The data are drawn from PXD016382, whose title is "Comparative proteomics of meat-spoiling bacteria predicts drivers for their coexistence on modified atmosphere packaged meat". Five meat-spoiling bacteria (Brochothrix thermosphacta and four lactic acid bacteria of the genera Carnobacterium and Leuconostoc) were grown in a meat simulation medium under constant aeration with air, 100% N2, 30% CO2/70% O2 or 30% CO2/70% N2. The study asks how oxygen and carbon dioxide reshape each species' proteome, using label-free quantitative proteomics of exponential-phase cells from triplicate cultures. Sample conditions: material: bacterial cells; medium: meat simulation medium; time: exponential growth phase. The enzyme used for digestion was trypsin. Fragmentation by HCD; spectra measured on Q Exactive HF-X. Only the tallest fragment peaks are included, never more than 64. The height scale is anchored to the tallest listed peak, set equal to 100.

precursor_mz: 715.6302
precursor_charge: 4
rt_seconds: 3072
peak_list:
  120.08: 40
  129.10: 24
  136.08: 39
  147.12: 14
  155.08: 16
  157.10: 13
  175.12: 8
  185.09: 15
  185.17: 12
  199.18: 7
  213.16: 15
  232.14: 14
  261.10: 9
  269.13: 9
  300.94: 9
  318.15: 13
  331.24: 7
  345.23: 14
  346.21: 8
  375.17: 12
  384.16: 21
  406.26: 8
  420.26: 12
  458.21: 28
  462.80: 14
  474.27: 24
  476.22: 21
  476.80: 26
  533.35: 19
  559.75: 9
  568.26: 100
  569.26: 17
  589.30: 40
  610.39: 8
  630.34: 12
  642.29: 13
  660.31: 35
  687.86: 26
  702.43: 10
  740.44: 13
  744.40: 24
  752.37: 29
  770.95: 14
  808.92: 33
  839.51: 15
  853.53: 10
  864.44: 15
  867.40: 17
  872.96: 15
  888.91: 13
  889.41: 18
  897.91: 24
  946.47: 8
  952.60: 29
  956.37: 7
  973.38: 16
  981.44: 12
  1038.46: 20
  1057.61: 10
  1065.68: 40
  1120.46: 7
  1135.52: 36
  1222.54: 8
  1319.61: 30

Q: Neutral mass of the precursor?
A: The expression (m/z − 1.00728) × 4 evaluates to 2858.492 Da.

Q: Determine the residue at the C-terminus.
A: The residue is arginine (R).

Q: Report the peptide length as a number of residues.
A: Residue count: 27.

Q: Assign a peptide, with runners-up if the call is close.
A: GKDKPTIVLLPGYGTPSPGNDYDELGR, 0.99

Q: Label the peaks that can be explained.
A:
- Y immonium, 136.08
- int(PG), 155.08
- int(PS-CO), 157.10
- y1+, 175.12
- int(PS), 185.09
- int(IV-CO), 185.17
- int(IV), 213.16
- y2+, 232.14
- int(PGN), 269.13
- int(PGY), 318.15
- y3+, 345.23
- int(PGYG), 375.17
- int(PGND), 384.16
- b8++, 420.26
- y4+, 474.27
- int(PGYGT), 476.22
- b9++, 476.80
- b10++, 533.35
- y10-NH3++, 559.75
- y10++, 568.26
- y5+, 589.30
- b12++, 610.39
- y12++, 660.31
- b7+, 740.44
- y6+, 752.37
- b15++, 770.95
- b8+, 839.51
- y7+, 867.40
- y17-H2O++, 888.91
- y17-H2O++ M+1, 889.41
- y17++, 897.91
- b9+, 952.60
- y8+, 981.44
- y9+, 1038.46
- b10+, 1065.68
- y10+, 1135.52
- y12+, 1319.61

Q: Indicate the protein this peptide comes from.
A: Putative Alpha/beta family hydrolase (BTBSAS_10164, A0A2X0Q735, Brochothrix thermosphacta), residues 68 to 94; the same sequence is also encoded elsewhere (other genes: 1).

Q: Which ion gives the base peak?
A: The peak at m/z 568.26 comes from y10++, that is, the last 10 residues (PGNDYDELGR), charge 2+.